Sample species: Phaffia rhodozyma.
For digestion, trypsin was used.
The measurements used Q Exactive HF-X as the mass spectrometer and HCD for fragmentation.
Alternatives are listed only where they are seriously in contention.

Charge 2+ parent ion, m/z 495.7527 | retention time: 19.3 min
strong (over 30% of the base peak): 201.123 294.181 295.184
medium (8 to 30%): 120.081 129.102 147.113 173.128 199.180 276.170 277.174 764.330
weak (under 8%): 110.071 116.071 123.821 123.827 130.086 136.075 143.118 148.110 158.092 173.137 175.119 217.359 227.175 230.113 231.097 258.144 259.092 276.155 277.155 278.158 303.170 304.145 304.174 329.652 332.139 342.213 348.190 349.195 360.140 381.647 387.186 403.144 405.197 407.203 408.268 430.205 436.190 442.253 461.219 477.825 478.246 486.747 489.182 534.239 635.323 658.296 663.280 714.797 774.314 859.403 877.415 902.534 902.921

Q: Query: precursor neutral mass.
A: Computed: 989.491 Da. Method: (m/z − 1.00728) × 2.

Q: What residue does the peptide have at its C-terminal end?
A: That is lysine (K).

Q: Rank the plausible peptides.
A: ILTEEEEK (prob. 99%)

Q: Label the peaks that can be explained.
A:
| m/z | ion |
|---|---|
| 147.11 | y1 |
| 764.33 | y6 |
| 129.10 | y1-H2O |
| 199.18 | a2 |
| 877.42 | y7 |
| 130.09 | y1-NH3 |
| 227.18 | b2 |
| 534.24 | y4 |
| 276.16 | y2 |
| 663.28 | y5 |
| 859.40 | y7-H2O |
| 258.14 | y2-H2O |
| 486.75 | precursor-H2O++ |
| 489.18 | internal TEEE |
| 387.19 | y3-H2O |
| 405.20 | y3 |
| 360.14 | internal TEE |
| 430.21 | y7-H2O++ |

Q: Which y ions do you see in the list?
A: y1, y2, y3, y4, y5, y6 and y7.

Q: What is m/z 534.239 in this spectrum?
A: It is y4 at m/z 534.239: the last 4 residues (EEEK), charge 1+.